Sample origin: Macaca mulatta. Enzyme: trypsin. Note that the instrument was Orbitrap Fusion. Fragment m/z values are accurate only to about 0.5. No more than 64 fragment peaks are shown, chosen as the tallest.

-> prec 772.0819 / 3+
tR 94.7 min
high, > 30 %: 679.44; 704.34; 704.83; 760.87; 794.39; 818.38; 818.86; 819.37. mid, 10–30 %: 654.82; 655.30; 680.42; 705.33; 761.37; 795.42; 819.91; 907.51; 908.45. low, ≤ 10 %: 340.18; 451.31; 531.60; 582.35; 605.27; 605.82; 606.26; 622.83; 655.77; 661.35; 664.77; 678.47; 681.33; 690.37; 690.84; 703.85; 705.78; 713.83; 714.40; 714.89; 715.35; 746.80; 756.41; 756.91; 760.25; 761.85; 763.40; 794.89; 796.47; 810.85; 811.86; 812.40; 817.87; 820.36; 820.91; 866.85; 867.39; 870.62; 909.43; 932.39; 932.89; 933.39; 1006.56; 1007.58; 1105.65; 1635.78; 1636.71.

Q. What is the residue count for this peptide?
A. 14 residues.

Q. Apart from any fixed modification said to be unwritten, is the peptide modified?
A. Yes, the following: a TMTpro tag on the N-terminus, oxidation on M7 and a TMTpro tag on K14.

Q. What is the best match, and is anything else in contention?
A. (tmtpro)-AHFDTWM(ox)VVLDPMK(tmtpro)
Confidence in the match: 99%

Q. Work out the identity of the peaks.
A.
  340.18 y3²⁺
  451.31 y1
  582.35 y2
  605.27 b7²⁺
  654.82 b8²⁺
  661.35 y3-H2O
  679.44 y3
  680.42 y3 M+1
  704.34 b9²⁺
  760.87 b10²⁺
  794.39 y4
  818.38 b11²⁺
  866.85 b12²⁺
  907.51 y5
  908.45 y5 M+1
  932.39 b13²⁺
  1006.56 y6
  1007.58 y6 M+1
  1105.65 y7
  1635.78 b11
  1636.71 b11 M+1